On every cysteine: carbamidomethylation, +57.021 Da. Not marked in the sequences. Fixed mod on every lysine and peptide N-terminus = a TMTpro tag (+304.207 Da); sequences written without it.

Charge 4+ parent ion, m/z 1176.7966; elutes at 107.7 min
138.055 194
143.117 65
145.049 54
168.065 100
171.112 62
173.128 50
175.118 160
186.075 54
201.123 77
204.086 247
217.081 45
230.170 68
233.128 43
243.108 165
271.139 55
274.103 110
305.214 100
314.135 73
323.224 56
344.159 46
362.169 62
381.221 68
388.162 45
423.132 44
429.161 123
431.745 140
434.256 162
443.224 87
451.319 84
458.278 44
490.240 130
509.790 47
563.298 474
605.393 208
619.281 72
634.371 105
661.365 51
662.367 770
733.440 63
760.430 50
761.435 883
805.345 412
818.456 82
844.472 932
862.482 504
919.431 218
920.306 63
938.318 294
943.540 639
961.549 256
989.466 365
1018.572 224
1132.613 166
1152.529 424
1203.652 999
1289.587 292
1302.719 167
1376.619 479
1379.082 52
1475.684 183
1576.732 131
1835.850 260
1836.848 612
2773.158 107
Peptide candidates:
#1 EEVVTVGNAVSEGLNQPTDDSCFDPYTVSHYAIGEEWER	99%
Modified residues: only the fixed ones
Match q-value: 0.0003
From protein: Fibronectin (Fn1, P11276)
Protein's organism: Mus musculus
Neutral mass: 4703.157 Da
Order not fixed by the main ion series: S11-D24, P25-Y26, A32-I33, G34-E35, W37-E38
Peaks accounted for:
internal AV-CO 143.12
internal AV 171.11
internal VT-CO 173.13
y1 175.12
internal VT 201.12
internal SE 217.08
internal NQ 243.11
internal VGN 271.14
internal SEG 274.10
intact tag 305.21
internal PTD 314.14
internal PYT-H2O 344.16
internal PYT 362.17
internal SHY 388.16
internal CFD 423.13
internal PTDD 429.16
b1 434.26
y3 490.24
b2 563.30
y4 619.28
a3 634.37
b3 662.37
a4 733.44
b4 761.44
y6 805.35
b5-H2O 844.47
b5 862.48
b6-H2O 943.54
b6 961.55
y8 989.47
b7 1018.57
b8 1132.61
y9 1152.53
b9 1203.65
y10 1289.59
b10 1302.72
y11 1376.62
y23-NH3++ 1379.08
y12 1475.68
y13 1576.73
y15 1836.85

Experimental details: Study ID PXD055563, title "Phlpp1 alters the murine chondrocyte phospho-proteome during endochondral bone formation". The sample comes from Mus musculus. Recorded for this sample: material: chondrocytes; extract: total protein (unenriched); fraction: 02. The protein sample was treated with trypsin for digestion. MS used: Orbitrap Fusion Lumos.